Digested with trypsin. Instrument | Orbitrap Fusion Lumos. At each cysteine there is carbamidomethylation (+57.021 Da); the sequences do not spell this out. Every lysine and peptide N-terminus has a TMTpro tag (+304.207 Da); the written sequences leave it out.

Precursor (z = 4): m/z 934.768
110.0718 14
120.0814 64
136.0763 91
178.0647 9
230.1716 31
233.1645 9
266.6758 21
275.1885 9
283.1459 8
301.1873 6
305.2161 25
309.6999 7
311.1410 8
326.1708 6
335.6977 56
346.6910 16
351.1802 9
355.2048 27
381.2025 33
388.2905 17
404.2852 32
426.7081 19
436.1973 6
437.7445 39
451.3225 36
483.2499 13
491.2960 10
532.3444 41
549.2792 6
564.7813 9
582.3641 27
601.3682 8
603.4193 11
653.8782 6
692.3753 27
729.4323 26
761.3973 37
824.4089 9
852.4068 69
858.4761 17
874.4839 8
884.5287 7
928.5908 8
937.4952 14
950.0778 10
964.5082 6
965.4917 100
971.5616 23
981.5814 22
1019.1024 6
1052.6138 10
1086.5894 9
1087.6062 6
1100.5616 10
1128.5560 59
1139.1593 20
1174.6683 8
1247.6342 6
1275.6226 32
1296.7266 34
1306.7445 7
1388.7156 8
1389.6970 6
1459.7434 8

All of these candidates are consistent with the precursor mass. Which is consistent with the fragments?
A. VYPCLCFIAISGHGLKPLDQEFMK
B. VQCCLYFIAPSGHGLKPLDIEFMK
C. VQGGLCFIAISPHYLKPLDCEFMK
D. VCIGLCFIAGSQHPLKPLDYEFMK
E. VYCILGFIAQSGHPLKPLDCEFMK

B, VQCCLYFIAPSGHGLKPLDIEFMK. Matched fragment ions of the b and y series: 6 for A, 19 for B, 6 for C, 5 for D and 5 for E.

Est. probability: 99%
Interpreted peaks: immonium H (110.07), immonium F (120.08), immonium Y (136.08), internal YF-CO (283.15), intact tag (305.22), internal YF (311.14), internal PLD (326.17), b1 (404.29), internal PSGHG (436.20), y1 (451.32), b2 (532.34), internal PSGHGL (549.28), y2 (582.36), internal GLK (603.42), b3 (692.38), y3 (729.43), a4 (824.41), b4 (852.41), y4 (858.48), a5 (937.50), y11²⁺ (950.08), b5 (965.49), y5 (971.56), y6 (1086.59), a6 (1100.56), b6 (1128.56), y15²⁺ (1139.16), y16²⁺ (1174.67), a7 (1247.63), b7 (1275.62), y8 (1296.73), b8 (1388.72), b9 (1459.74)